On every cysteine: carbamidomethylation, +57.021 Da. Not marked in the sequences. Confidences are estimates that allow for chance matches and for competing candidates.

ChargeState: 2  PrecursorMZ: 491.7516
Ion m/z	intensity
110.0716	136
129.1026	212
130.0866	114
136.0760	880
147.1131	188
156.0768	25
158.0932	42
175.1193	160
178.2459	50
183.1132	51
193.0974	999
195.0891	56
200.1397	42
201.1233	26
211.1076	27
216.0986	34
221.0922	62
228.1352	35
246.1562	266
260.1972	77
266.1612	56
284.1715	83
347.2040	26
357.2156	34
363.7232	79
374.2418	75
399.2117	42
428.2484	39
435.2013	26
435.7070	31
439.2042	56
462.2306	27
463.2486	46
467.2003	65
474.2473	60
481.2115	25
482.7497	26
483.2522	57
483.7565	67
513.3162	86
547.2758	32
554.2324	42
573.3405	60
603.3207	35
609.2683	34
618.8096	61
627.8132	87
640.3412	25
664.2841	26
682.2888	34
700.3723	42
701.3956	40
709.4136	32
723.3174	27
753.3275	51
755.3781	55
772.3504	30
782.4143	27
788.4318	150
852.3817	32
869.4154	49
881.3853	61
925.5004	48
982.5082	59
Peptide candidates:
#1 GHSQAQNLK, probability 90%
PTMs: none
Formula: C40H67N15O14
Monoisotopic mass: 981.4992 Da
Mass error: -10.7 ppm
Cleavages seen: 8 of 8
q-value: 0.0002
Measured neutral mass: 981.489 Da
Specificity: one end was not made by the enzyme
Residues the ladder does not order: none
Identified fragments:
110.0716  Imm-H
129.1026  y1-H2O
130.0866  y1-NH3
147.1131  y1
195.0891  b2
260.1972  y2
357.2156  y3-NH3
374.2418  y3
463.2486  y8++
481.2115  b5
482.7497  prec-H2O++
483.2522  prec-NH3++
483.7565  prec-NH3++ M+1
573.3405  y5
609.2683  b6
701.3956  y6
723.3174  b7
788.4318  y7
925.5004  y8
982.5082  prec

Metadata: Sample origin: Moorella thermoacetica ATCC 39073. Experimental condition: strain: ATCC 39073. Digestion protease: trypsin. Fragment spectra were generated by HCD and measured on Orbitrap Fusion Lumos.